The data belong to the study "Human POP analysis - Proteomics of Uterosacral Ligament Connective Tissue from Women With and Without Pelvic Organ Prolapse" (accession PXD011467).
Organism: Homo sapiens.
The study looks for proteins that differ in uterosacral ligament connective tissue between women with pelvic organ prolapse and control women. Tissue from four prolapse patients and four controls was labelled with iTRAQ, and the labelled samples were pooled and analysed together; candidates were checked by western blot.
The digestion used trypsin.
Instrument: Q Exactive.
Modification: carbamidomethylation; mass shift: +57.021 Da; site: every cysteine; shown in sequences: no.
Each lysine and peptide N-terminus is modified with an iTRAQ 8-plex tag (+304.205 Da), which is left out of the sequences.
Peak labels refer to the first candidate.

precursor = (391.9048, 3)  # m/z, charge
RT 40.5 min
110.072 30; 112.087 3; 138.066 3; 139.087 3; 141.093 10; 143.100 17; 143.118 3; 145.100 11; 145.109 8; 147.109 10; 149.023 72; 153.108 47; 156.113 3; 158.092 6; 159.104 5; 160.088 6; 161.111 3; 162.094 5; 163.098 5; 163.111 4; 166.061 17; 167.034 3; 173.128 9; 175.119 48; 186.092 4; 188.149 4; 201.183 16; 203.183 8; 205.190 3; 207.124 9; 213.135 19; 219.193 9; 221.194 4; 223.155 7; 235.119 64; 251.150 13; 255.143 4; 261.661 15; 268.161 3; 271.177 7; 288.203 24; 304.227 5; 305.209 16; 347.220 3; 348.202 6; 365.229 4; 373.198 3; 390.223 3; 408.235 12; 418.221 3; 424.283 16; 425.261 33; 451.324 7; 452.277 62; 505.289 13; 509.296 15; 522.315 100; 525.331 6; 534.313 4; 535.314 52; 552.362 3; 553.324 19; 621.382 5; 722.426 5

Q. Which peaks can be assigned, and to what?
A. y1 175.119; y2 288.203; y3 425.261; y3^2 213.135; y4 522.315; y4^2 261.661; y5 621.382; y6 722.426; b1 452.277; b2 553.324; y1-NH3 158.092; y2-NH3 271.177; y3-NH3 408.235; y4-NH3 505.289; b2-H2O 535.314; a1 424.283; a2 525.331; internal PH-CO 207.124; internal HL-CO 223.155; internal PH 235.119; internal HL 251.150; internal PHL 348.202; imm(H) 110.072; imm(R-NH3) 112.087

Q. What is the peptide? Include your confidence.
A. FTVPHLR, 99%